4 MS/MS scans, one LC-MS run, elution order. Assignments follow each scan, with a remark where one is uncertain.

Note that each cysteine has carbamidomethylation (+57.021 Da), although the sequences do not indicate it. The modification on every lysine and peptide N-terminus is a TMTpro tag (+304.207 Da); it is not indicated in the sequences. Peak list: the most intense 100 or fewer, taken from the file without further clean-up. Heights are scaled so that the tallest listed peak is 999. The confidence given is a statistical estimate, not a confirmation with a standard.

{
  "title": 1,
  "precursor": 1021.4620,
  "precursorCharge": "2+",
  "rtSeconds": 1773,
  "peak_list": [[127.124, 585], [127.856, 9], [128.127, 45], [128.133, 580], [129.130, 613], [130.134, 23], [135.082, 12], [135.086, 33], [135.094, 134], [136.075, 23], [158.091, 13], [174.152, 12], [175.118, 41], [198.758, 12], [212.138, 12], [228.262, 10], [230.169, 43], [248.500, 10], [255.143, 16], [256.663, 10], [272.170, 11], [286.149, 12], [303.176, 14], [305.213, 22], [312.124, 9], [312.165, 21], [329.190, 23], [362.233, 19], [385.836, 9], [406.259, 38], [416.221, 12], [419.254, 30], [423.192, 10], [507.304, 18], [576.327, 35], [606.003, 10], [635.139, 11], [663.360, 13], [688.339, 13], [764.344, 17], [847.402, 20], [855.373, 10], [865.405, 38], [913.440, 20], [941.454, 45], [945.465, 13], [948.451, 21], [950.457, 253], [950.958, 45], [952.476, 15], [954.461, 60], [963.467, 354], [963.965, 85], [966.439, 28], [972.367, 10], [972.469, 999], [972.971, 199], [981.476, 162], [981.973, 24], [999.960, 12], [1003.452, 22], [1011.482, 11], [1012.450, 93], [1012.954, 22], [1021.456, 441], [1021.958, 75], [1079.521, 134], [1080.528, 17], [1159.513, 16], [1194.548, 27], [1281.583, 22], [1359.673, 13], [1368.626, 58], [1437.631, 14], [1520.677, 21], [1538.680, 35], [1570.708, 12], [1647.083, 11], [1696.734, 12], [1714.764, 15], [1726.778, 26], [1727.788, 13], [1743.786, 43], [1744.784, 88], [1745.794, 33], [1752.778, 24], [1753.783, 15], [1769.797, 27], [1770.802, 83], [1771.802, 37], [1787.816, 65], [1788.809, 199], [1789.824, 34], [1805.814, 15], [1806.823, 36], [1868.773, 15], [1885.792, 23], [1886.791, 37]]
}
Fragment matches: {"175.118": "y1 +R", "272.170": "y2 +P", "329.190": "y3 +G", "416.221": "y4 +S", "764.344": "y8", "865.405": "y9 +T", "966.439": "y10 +T", "1079.521": "y11 +L", "1194.548": "y12 +D", "1281.583": "y13 +S", "1368.626": "y14 +S", "406.259": "b1 +T", "507.304": "b2 +T", "158.091": "y1-NH3", "255.143": "y2-NH3", "312.165": "y3-NH3", "1437.631": "y15-H3PO4", "1538.680": "y16-H3PO4", "576.327": "b3-H3PO4", "663.360": "b4-H3PO4", "1159.513": "b8-H2O", "972.469": "p-H3PO4++", "1012.450": "p-H2O++", "1021.456": "p++", "305.213": "whole tag", "127.124": "reporter", "128.127": "reporter", "128.133": "reporter", "129.130": "reporter", "130.134": "reporter", "972.971": "p-H3PO4++ isotope", "1012.954": "p-H2O++ isotope", "1021.958": "p++ isotope", "1080.528": "y11 isotope"}
Best match: TTS(ph)SSDLTTSSSSSGPR (95%); else TTSS(ph)SDLTTSSSSSGPR (5%)
Localization is not certain.

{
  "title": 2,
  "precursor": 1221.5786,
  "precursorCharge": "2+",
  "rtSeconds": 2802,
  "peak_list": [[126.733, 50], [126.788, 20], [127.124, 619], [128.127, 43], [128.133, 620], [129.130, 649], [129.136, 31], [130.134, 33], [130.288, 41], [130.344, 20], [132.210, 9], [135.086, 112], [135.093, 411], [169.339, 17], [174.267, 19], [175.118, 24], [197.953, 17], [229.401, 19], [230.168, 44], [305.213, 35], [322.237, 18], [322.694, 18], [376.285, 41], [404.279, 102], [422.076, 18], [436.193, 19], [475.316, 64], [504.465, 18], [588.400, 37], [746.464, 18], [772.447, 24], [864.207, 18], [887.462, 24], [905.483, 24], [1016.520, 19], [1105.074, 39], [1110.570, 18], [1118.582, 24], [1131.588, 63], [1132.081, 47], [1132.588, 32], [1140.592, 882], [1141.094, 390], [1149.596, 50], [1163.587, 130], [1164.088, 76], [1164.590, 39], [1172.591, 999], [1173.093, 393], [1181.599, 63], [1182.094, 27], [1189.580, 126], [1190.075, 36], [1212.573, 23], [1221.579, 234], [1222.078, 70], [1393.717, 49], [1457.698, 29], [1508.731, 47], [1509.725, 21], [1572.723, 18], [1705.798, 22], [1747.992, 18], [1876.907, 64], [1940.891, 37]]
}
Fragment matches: {"175.118": "y1 +R", "436.193": "y3 +NM(ox)", "1457.698": "y9", "1572.723": "y10 +D", "404.279": "b1 +V", "475.316": "b2 +A", "588.400": "b3 +L", "1393.717": "y9-CH4SO", "1508.731": "y10-CH4SO", "1940.891": "y14-H3PO4", "772.447": "b5-H3PO4", "887.462": "b6-H3PO4", "1016.520": "b7-H3PO4", "376.285": "a1", "1172.591": "p-H3PO4++", "1189.580": "p-CH4SO++", "1212.573": "p-H2O++", "1221.579": "p++", "305.213": "whole tag", "127.124": "reporter", "128.127": "reporter", "128.133": "reporter", "129.130": "reporter", "129.136": "reporter", "130.134": "reporter", "1173.093": "p-H3PO4++ isotope", "1190.075": "p-CH4SO++ isotope", "1222.078": "p++ isotope", "1509.725": "y10-CH4SO isotope"}
Best match: VALS(ph)DDETKETENM(ox)R (99%)

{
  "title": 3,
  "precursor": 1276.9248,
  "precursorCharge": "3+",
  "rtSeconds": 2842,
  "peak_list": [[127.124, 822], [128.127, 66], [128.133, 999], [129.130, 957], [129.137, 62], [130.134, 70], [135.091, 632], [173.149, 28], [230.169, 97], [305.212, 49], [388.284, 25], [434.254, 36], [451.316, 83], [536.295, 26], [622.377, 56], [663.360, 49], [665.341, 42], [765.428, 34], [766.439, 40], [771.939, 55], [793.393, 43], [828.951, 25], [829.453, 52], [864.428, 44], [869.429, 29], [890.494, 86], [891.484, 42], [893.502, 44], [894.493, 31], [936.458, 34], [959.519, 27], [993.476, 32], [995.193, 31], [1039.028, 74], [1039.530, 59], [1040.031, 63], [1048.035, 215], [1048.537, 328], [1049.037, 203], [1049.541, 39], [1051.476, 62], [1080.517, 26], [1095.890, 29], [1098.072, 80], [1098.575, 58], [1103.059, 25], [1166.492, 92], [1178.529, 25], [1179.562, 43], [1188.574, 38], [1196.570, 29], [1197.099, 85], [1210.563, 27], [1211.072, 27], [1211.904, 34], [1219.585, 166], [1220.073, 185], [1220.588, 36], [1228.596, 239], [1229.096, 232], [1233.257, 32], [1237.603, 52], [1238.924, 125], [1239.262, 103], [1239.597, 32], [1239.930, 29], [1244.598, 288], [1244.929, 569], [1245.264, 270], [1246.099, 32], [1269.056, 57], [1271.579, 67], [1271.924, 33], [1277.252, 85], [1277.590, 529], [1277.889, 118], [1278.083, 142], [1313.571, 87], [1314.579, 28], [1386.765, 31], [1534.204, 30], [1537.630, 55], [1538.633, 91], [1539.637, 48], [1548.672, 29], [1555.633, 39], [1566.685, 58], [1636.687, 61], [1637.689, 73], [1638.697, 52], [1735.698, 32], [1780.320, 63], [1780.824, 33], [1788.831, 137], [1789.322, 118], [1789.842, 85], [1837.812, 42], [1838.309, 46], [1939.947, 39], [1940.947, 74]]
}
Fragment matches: {"451.316": "y1 +K", "765.428": "y4 +GEQ", "893.502": "y6 +GA", "828.951": "y10++", "1048.035": "y14++", "536.295": "b3 +GSS", "665.341": "b4 +E", "793.393": "b5 +Q", "864.428": "b6 +A", "993.476": "b7 +E", "1039.028": "y14-H2O++", "1537.630": "b12-H3PO4", "1636.687": "b13-H3PO4", "305.212": "whole tag", "127.124": "reporter", "128.127": "reporter", "128.133": "reporter", "129.130": "reporter", "129.137": "reporter", "130.134": "reporter", "1039.530": "y14-H2O++ isotope", "1040.031": "y14-H2O++ 2nd isotope", "1048.537": "y14++ isotope", "1049.037": "y14++ 2nd isotope", "1049.541": "y14++ 3rd isotope", "1538.633": "b12-H3PO4 isotope", "1539.637": "b12-H3PO4 2nd isotope", "1637.689": "b13-H3PO4 isotope", "1638.697": "b13-H3PO4 2nd isotope"}
Best match: GSSEQAES(ph)DNMDVPPEDDSKEGAGEQK (90%)

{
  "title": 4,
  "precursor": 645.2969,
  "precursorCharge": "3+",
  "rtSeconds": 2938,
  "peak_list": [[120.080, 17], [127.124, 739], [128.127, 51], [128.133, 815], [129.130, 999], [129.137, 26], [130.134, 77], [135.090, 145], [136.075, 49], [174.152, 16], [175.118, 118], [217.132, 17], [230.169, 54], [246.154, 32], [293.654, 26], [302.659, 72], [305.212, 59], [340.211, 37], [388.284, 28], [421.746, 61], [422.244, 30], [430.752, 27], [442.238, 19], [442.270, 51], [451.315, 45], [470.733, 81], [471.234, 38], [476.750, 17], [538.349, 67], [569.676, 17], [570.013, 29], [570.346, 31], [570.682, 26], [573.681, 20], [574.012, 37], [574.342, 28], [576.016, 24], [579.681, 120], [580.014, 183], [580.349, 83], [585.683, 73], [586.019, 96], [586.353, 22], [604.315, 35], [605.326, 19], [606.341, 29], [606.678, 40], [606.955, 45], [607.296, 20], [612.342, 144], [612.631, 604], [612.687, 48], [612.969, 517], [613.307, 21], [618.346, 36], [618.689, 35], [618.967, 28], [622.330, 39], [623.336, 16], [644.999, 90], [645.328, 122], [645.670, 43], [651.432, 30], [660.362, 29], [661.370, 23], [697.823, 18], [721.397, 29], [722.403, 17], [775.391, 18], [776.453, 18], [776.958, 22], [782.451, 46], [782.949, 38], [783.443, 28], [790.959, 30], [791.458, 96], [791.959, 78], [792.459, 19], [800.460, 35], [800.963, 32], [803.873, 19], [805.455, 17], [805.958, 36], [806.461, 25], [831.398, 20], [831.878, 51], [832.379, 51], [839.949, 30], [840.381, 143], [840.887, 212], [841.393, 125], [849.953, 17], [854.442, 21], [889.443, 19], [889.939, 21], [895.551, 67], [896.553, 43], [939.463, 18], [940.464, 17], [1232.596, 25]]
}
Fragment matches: {"175.118": "y1 +R", "604.315": "y5", "302.659": "y5++", "442.270": "b1 +H", "293.654": "y5-H2O++", "697.823": "y12-H3PO4++", "442.238": "b5-H3PO4++", "1232.596": "b8-H3PO4", "831.398": "b12-H3PO4++", "120.080": "immonium F", "305.212": "whole tag", "127.124": "reporter", "128.127": "reporter", "128.133": "reporter", "129.130": "reporter", "129.137": "reporter", "130.134": "reporter"}
Best match: HLS(ph)MQSFDESGRR (50%); else HIS(ph)MQSFDESGRR (50%)
I/L variants: identical fragment masses.

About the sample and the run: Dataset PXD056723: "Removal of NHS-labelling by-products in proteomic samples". Species listed for the study: Homo sapiens and Bos taurus. Conditions of this sample: strain: Expi293; material: cell line tryptic peptides; treatment: pooled quench conditions; extract: phosphopeptide enriched (Zr IMAC); pooled channels: Tris, hydroxylamine, methylamine quench. The peptides result from digestion with trypsin. The mass spectrometer used was Orbitrap Ascend, with HCD as the fragmentation method.